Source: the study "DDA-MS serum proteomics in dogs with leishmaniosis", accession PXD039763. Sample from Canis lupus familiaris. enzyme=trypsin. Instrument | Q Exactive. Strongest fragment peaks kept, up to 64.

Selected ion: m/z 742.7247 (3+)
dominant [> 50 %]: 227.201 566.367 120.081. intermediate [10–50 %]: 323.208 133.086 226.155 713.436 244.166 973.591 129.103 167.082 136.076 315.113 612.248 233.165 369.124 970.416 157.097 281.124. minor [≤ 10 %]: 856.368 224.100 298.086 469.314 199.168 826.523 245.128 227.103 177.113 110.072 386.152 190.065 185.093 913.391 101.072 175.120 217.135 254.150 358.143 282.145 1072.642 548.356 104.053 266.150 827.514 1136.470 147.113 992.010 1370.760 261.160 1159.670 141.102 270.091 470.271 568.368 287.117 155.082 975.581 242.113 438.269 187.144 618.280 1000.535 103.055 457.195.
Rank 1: (cam)-C(cam)PAPEMLGGPSVFIFPPKPK [65%]
Measured neutral mass: 2225.152 Da
Peak identities: 566.367 [y5] | 120.081 [imm(F)] | 323.208 [int(PPK)] | 226.155 [y2-H2O] | 713.436 [y6] | 244.166 [y2] | 973.591 [y8] | 129.103 [y1-H2O] | 167.082 [int(PS-H2O)] | 315.113 [b2] | 612.248 [b5] | 233.165 [int(FI-CO)] | 970.416 [b9] | 157.097 [int(PS-CO)] | 856.368 [b7] | 469.314 [y4] | 826.523 [y7] | 245.128 [int(FP)] | 227.103 [int(PE)] | 386.152 [b3] | 190.065 [a1] | 185.093 [int(PS)] | 913.391 [b8] | 217.135 [int(FP-CO)] | 358.143 [int(PEM)] | 1072.642 [y9] | 104.053 [imm(M)] | 266.150 [int(PAP)] | 1136.470 [b11-H2O] | 147.113 [y1] | 992.010 [b18++] | 261.160 [int(FI)] | 287.117 [a2] | 155.082 [int(GP)] | 242.113 [int(GPS)]